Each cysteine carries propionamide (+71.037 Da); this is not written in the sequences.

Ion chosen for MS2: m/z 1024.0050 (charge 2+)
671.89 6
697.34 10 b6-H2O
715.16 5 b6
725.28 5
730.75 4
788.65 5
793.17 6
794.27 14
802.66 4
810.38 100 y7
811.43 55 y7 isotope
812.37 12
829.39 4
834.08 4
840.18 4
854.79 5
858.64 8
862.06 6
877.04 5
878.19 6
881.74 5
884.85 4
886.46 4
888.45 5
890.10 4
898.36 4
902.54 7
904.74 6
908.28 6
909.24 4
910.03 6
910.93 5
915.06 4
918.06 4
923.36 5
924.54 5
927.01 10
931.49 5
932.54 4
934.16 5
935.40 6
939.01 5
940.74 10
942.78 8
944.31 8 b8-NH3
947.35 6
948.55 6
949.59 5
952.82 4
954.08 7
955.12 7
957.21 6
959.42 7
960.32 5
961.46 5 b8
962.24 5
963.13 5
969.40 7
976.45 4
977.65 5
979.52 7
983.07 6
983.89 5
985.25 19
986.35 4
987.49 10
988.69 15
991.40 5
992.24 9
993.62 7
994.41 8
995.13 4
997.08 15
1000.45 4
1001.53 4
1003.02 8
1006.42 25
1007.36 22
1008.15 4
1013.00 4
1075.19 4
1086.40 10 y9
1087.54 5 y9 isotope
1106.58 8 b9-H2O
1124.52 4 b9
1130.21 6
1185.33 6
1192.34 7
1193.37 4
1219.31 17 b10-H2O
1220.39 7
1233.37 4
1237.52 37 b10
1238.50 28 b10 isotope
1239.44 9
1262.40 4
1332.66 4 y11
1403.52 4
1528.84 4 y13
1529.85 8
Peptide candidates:
1. ECSQPVM(ox)VYIPPQAELR (99%)
Modifications: oxidation on M7
Precursor error: +2.0 ppm
Matched intensity: 35%
Bonds covered: 5 of 16
Species: Mus musculus
Stretches of unproven order: E1-Q4, P5-V6, M7-V8, P11-R17

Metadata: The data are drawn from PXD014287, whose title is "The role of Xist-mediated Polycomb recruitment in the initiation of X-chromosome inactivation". The sample was sourced from Mus musculus. Conditions of this sample: strain: male embryonic stem cells, Xist-TetOP; material: differentiating embryonic stem cells; treatment: doxycycline (Xist induction); dose: 1.5 µg/ml; time: day 3 of differentiation; medium: LIF withdrawal differentiation medium (DMEM, 10% FBS); extract: Xist ChIRP pull-down, SDS-PAGE separated. The proteins underwent trypsin digestion. Instrument for these spectra: LTQ Orbitrap Velos. Fragment tolerance: 0.5 m/z.